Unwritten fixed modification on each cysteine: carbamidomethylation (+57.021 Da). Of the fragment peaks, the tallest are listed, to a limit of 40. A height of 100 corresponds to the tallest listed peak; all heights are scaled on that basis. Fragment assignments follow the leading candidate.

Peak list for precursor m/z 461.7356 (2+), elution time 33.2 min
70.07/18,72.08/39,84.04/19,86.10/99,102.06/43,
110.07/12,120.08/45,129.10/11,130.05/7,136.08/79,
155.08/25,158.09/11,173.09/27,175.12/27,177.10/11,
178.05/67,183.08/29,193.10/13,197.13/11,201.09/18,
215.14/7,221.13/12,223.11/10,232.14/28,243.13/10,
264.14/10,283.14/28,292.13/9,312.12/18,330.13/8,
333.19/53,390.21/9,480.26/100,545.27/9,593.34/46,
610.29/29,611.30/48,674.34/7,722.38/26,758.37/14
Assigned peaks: 175.12 is y(1) +R, 232.14 is y(2) +G, 333.19 is y(3) +T, 480.26 is y(4) +F, 593.34 is y(5) +L, 722.38 is y(6) +E, 201.09 is b(2) +EA, 330.13 is b(3) +E, 158.09 is y(1)-17, 183.08 is b(2)-18, 312.12 is b(3)-18, 102.06 is a(1), 173.09 is a(2), 215.14 is int EL-28, 243.13 is int EL, 84.04 is immonium E-18, 86.10 is immonium L/I, 120.08 is immonium F
Suggested sequence: EAELFTGR (near certain, 99%)
Mods: none
Elemental formula: C40H63N11O14
Calculated monoisotopic mass: 921.4556 Da
Bonds covered: 6 of 7
Protein match: Phenylacetic acid degradation oxidoreductase (RAM_07965, A0A9R0NSX7)
Residues: 180-187
Protein's organism: Amycolatopsis mediterranei
Neutral mass: 921.457 Da

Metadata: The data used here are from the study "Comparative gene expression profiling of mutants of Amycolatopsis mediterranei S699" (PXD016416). The biological source of the sample is Amycolatopsis mediterranei S699. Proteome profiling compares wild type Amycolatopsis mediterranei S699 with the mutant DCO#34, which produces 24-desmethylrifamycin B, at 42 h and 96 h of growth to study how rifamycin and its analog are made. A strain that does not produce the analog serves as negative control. The protease here was trypsin. Acquisition was done on Q Exactive.